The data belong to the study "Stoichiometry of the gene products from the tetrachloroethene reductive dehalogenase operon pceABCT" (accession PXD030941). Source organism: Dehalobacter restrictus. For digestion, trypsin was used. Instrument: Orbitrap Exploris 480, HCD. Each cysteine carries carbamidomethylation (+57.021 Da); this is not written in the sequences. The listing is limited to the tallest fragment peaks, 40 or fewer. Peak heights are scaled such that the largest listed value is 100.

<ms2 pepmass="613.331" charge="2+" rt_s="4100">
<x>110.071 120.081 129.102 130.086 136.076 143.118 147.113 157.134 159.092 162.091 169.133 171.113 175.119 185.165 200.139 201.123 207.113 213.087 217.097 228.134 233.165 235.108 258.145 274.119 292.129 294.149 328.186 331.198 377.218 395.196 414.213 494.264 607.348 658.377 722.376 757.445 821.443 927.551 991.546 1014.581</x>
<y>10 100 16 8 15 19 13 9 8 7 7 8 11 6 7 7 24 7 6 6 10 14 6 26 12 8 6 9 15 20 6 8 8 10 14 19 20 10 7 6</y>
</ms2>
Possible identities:
1. FSGIVDLVTM(ox)K: very strong
Elemental formula: C55H92N12O17S
Share of listed intensity explained: 77%
Bonds covered: 9 of 10
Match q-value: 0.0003
Species: Dehalobacter restrictus
Measured neutral mass: 1224.647 Da
Order not shown by the fragments: F1-S2
Matched peaks: 120.081 = imm F, 129.102 = y1-H2O+, 130.086 = y1-NH3+, 143.118 = int(GI-CO), 147.113 = y1+, 171.113 = int(GI), 201.123 = int(VT), 207.113 = a2+, 217.097 = b2-H2O+, 235.108 = b2+, 258.145 = int(SGI), 274.119 = b3-H2O+, 292.129 = b3+, 294.149 = y2+, 328.186 = int(IVD), 331.198 = y3-CH4SO+, 395.196 = y3+, 494.264 = y4+, 607.348 = y5+, 658.377 = y6-CH4SO+, 722.376 = y6+, 757.445 = y7-CH4SO+, 821.443 = y7+, 927.551 = y9-CH4SO+, 991.546 = y9+, 1014.581 = y10-CH4SO+